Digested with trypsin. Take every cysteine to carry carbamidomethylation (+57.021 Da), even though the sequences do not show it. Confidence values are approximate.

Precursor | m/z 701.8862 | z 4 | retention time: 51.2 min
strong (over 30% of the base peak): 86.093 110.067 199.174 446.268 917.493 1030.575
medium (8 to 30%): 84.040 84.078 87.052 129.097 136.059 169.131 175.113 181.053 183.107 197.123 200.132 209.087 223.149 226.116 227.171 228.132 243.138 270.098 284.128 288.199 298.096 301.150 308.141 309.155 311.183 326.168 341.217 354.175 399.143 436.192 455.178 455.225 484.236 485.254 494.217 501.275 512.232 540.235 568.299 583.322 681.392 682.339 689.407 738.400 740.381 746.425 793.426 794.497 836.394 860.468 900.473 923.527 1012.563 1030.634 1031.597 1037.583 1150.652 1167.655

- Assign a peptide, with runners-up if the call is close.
  ILNKPVEELNIITCHLGNGGSVSAIR (confident)

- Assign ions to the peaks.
  a1 86.09, y1 175.11, a2 199.17, b2 227.17, internal LN 228.13, internal EL 243.14, y2 288.20, internal CH 298.10, internal GGSV 301.15, internal PVE 326.17, b3 341.22, internal TCH 399.14, y4 446.27, internal PVEE 455.23, internal ITCH 512.23, internal PVEEL 568.30, internal PVEELN 682.34, y7 689.41, y8 746.43, b7 794.50, y9 860.47, y10-NH3 900.47, y10 917.49, b8 923.53, y11-H2O 1012.56, y11 1030.58, b10 1150.65, y12 1167.66

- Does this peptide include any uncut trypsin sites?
  The peptide contains none.

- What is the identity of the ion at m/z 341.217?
  The identity of the m/z 341.217 peak is b3: the first 3 residues (ILN), charge 1+.